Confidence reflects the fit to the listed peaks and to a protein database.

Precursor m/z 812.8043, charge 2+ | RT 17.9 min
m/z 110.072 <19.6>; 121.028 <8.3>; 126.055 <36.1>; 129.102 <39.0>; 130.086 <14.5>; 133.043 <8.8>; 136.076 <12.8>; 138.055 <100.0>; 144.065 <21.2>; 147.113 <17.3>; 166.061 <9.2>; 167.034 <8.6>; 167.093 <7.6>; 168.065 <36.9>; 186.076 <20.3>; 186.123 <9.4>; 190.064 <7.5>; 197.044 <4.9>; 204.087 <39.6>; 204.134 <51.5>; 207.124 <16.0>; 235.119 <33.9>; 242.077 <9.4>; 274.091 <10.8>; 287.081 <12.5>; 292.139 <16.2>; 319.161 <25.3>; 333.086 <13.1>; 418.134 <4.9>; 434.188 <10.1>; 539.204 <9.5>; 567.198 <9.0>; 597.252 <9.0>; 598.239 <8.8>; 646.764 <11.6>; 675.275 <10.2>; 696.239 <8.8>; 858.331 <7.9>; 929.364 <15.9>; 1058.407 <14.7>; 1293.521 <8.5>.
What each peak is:
110.072 → H immonium
129.102 → y_1-18
130.086 → y_1-17
133.043 → C(cam) immonium
136.076 → Y immonium
147.113 → y_1
186.123 → y_2-18
190.064 → a_1
204.134 → y_2
319.161 → y_3
333.086 → b_2
434.188 → y_4
539.204 → a_4
567.198 → b_4
597.252 → y_5
598.239 → y_10(2+)
646.764 → y_11(2+)
696.239 → b_5
858.331 → y_7
929.364 → y_8
1058.407 → y_9
Sequences that fit:
1) (cam)-C(cam)DPHEATC(cam)YDDGK (prob. 0.65)
2) C(cam)D(cam)PHEATC(cam)YDDGK (prob. 0.10)
Localization is not certain.
Neutral mass: 1623.594 Da

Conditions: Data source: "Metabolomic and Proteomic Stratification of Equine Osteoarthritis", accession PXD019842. Sample from Equus caballus. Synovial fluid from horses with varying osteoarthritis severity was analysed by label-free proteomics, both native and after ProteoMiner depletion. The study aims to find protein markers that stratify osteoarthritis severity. Sample conditions: material: synovial fluid; extract: ProteoMiner depleted. The proteins underwent trypsin digestion. What were the spectra measured on? Q Exactive.